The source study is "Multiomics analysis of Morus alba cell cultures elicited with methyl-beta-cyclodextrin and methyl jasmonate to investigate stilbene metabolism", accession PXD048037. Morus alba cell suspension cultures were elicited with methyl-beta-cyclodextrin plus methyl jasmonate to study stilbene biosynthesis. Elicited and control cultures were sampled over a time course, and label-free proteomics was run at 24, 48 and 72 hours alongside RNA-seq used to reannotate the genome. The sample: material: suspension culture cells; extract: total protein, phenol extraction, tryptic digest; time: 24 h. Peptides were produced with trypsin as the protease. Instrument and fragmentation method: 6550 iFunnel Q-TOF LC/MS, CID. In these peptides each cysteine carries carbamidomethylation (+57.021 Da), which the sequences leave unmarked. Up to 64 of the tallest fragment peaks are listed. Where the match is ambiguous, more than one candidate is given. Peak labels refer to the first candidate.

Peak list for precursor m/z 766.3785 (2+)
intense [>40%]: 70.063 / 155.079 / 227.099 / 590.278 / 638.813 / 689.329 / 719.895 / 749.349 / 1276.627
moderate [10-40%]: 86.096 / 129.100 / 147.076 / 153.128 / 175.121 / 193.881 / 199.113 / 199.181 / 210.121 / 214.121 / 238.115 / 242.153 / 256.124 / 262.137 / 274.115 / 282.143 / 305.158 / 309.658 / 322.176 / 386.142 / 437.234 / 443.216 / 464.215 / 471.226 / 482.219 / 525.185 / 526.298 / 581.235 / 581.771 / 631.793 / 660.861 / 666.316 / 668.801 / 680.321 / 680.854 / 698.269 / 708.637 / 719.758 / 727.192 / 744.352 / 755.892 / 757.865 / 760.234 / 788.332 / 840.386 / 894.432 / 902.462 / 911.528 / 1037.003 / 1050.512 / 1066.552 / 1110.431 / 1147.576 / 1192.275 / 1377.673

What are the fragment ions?
- y1, 175.121
- y6, 840.386
- y8, 1050.512
- y9++, 590.278
- y10, 1276.627
- y10++, 638.813
- y11, 1377.673
- y11++, 689.329
- b2, 155.079
- b3, 256.124
- b5, 482.219
- y2-NH3, 305.158
- y9-NH3++, 581.771
- y11-H2O++, 680.321
- b3-H2O, 238.115
- b5-H2O, 464.215
- precursor-NH3++, 757.865
- PEPL internal, 437.234
- imm(P), 70.063
- imm(L/I), 86.096

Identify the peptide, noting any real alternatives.
GPTPEPLCQVMFR, probability 99%

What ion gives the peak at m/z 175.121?
m/z 175.121 corresponds to y1, i.e. the last residue (R), charge 1+.

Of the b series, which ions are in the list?
b2, b3 and b5.